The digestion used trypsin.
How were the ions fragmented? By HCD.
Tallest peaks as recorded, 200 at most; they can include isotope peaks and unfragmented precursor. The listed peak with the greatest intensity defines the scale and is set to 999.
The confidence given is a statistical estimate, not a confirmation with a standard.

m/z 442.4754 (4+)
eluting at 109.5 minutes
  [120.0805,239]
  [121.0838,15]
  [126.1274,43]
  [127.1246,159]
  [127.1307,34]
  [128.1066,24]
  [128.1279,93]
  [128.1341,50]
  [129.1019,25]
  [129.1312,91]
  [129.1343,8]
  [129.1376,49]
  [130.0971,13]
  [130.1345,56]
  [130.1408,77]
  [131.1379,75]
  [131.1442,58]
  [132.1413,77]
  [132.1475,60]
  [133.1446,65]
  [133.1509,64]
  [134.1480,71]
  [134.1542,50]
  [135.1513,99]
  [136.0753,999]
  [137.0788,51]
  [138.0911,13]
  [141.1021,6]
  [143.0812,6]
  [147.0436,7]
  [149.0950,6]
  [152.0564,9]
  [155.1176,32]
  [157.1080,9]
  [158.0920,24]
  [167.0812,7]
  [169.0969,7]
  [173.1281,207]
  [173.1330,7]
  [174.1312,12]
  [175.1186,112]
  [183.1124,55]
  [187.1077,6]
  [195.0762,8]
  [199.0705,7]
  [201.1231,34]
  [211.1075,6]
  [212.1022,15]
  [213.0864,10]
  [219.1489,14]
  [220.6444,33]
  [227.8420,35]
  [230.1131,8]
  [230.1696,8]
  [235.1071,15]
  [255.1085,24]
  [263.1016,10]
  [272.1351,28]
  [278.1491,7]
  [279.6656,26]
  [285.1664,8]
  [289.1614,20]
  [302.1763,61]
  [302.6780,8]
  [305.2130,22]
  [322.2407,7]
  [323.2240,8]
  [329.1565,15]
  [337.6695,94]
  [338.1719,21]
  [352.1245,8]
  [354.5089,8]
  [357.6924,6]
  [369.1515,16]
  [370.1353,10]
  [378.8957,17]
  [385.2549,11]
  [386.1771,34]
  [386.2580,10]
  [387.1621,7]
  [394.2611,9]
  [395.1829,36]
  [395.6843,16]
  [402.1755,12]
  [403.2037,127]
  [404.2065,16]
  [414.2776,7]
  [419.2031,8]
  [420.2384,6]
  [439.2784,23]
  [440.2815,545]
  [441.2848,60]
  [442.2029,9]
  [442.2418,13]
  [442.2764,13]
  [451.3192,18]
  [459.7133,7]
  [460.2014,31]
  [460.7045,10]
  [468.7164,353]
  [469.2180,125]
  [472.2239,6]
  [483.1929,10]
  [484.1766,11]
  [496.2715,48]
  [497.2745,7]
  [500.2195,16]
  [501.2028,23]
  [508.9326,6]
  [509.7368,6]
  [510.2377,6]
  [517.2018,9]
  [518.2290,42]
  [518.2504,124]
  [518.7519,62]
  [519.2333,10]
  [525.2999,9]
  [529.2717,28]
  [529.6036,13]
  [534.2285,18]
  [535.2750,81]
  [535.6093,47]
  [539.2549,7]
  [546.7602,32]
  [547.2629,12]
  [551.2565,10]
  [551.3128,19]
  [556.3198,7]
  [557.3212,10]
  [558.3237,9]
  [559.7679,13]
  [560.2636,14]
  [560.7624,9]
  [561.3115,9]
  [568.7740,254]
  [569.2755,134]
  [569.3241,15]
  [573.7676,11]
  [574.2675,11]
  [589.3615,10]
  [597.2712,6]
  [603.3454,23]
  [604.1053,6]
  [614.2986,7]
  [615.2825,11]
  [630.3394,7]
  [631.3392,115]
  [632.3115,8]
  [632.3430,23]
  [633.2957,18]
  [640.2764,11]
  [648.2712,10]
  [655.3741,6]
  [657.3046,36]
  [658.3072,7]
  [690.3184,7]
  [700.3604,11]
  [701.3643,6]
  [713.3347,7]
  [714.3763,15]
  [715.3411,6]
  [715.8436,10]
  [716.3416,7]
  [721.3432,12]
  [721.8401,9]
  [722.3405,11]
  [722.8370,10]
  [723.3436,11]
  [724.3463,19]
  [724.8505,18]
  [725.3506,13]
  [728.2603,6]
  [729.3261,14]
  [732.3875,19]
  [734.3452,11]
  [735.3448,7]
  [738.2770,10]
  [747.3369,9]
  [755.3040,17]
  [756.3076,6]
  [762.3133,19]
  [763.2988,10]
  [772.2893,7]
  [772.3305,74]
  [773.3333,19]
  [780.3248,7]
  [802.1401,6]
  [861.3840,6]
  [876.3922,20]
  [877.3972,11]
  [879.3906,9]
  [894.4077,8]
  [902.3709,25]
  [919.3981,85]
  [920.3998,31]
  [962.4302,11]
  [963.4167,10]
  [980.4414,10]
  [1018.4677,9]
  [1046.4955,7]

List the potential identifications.
- [TMTpro]-YYTVFDRDNNR	high

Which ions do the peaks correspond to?
| m/z | ion |
|---|---|
| 175.1186 | y1 |
| 289.1614 | y2 |
| 403.2037 | y3 |
| 518.2290 | y4 |
| 337.6695 | y5^2 |
| 395.1829 | y6^2 |
| 468.7164 | y7^2 |
| 518.2504 | y8^2 |
| 568.7740 | y9^2 |
| 631.3392 | b2 |
| 732.3875 | b3 |
| 157.1080 | y1-H2O |
| 158.0920 | y1-NH3 |
| 272.1351 | y2-NH3 |
| 386.1771 | y3-NH3 |
| 500.2195 | y4-H2O |
| 501.2028 | y4-NH3 |
| 657.3046 | y5-NH3 |
| 329.1565 | y5-NH3^2 |
| 772.3305 | y6-NH3 |
| 919.3981 | y7-NH3 |
| 459.7133 | y7-H2O^2 |
| 460.2014 | y7-NH3^2 |
| 1018.4677 | y8-NH3 |
| 509.7368 | y8-NH3^2 |
| 559.7679 | y9-H2O^2 |
| 560.2636 | y9-NH3^2 |
| 714.3763 | b3-H2O |
| 440.2815 | a1 |
| 603.3454 | a2 |
| 173.1281 | int. TV-CO |
| 183.1124 | int. TV-H2O |
| 201.1231 | int. TV |
| 235.1071 | int. FD-CO |
| 263.1016 | int. FD |
| 387.1621 | int. DRD |
| 419.2031 | int. FDR |
| 534.2285 | int. FDRD |
| 120.0805 | imm F |
| 136.0753 | imm Y |
| 305.2130 | whole tag |
| 126.1274 | reporter ion |
| 127.1246 | reporter ion |
| 127.1307 | reporter ion |
| 128.1279 | reporter ion |
| 128.1341 | reporter ion |
| 129.1312 | reporter ion |
| 129.1343 | reporter ion |
| 129.1376 | reporter ion |
| 130.1345 | reporter ion |
| 130.1408 | reporter ion |
| 131.1379 | reporter ion |
| 131.1442 | reporter ion |
| 132.1413 | reporter ion |
| 132.1475 | reporter ion |
| 133.1446 | reporter ion |
| 133.1509 | reporter ion |
| 134.1480 | reporter ion |
| 134.1542 | reporter ion |
| 135.1513 | reporter ion |
| 121.0838 | imm F M+1 |
| 137.0788 | imm Y M+1 |
| 174.1312 | int. TV-CO M+1 |
| 338.1719 | y5^2 M+1 |
| 395.6843 | y6^2 M+1 |
| 404.2065 | y3 M+1 |
| 441.2848 | a1 M+1 |
| 460.7045 | y7-NH3^2 M+1 |
| 469.2180 | y7^2 M+1 |
| 510.2377 | y8-NH3^2 M+1 |
| 518.7519 | y8^2 M+1 |
| 519.2333 | y4 M+1 |
| 560.7624 | y9-NH3^2 M+1 |
| 569.2755 | y9^2 M+1 |
| 632.3430 | b2 M+1 |
| 658.3072 | y5-NH3 M+1 |
| 773.3333 | y6-NH3 M+1 |
| 920.3998 | y7-NH3 M+1 |

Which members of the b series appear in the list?
b2 and b3.

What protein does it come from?
Cathepsin D (CTSD, P07339), residues 393 to 403.